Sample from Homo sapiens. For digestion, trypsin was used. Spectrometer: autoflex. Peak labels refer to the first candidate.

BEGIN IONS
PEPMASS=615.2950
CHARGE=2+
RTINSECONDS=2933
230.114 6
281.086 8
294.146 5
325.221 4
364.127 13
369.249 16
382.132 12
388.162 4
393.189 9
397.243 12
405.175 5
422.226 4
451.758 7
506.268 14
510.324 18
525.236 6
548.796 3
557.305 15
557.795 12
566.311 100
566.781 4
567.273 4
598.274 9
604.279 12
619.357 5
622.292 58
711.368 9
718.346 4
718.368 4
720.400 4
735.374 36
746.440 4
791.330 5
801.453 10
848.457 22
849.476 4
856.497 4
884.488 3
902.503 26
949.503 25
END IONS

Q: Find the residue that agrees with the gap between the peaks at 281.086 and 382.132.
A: A residue mass of 101.048, that of threonine (T), matches the observed gap of 101.046.

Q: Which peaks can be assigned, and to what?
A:
230.114: y2
525.236: y5
622.292: y6
735.374: y7
848.457: y8
949.503: y9
281.086: b2
382.132: b3
604.279: y6-18
718.346: y7-17
364.127: b3-18
397.243: b4-98
510.324: b5-98
801.453: b8-98
902.503: b9-98
451.758: b9-98^2+
566.311: precursor-98^2+
393.189: int(PHGT)

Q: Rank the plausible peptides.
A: S[Phospho]LTLLPHGTPN (secure)

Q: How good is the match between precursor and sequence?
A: The m/z should be 615.2999 in theory, so the error is -8.0 ppm.

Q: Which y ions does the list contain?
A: y2, y5, y6, y7, y8 and y9.

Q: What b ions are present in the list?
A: b2 and b3.

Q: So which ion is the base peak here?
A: The annotation at m/z 566.311 is precursor-98^2+, which stands for the whole peptide after loss of phosphoric acid.